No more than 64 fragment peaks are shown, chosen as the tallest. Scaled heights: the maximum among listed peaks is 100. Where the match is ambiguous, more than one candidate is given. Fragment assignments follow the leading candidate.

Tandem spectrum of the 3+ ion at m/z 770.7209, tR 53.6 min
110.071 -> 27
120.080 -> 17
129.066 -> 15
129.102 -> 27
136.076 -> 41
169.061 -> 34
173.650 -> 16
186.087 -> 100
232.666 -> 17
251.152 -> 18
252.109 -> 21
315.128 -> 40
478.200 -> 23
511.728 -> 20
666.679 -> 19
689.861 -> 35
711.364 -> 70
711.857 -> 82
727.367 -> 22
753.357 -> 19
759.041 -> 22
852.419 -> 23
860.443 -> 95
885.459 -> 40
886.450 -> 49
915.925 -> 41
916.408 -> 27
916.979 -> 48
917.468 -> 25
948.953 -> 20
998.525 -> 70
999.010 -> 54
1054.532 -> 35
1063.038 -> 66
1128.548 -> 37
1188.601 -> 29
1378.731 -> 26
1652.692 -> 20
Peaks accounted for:
imm. H: 110.07
imm. Y: 136.08
b2-NH3: 169.06
b2: 186.09
int. IH: 251.15
b3: 315.13
b4: 478.20
y12²⁺: 689.86
y15²⁺: 860.44
y16²⁺: 916.98
y17²⁺: 998.53
y18-NH3²⁺: 1054.53
y18²⁺: 1063.04
y10: 1128.55
y12: 1378.73
Plausible peptides:
* GQEYINNIHLTHSLEESLGR, 0.90
Modifications: none
Formula: C99H156N30O34
Mass error: +0.4 ppm
Matched intensity: 50%
Backbone bonds with an ion: 6 of 19
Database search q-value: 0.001
Protein: E3 ubiquitin-protein ligase XIAP (Xiap, Q60989)
Protein positions: 334-353
Observed mass: 2309.141 Da

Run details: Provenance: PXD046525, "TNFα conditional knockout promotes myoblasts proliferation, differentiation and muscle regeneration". Sample source (organism): Mus musculus. Conditions of this sample: material: primary myoblasts; genotype: floxed control (Tnf flox); time: 2 days differentiation; extract: cytoplasmic protein fraction. The digesting enzyme was trypsin. The measurements used Orbitrap Exploris 480 as the mass spectrometer and HCD for fragmentation.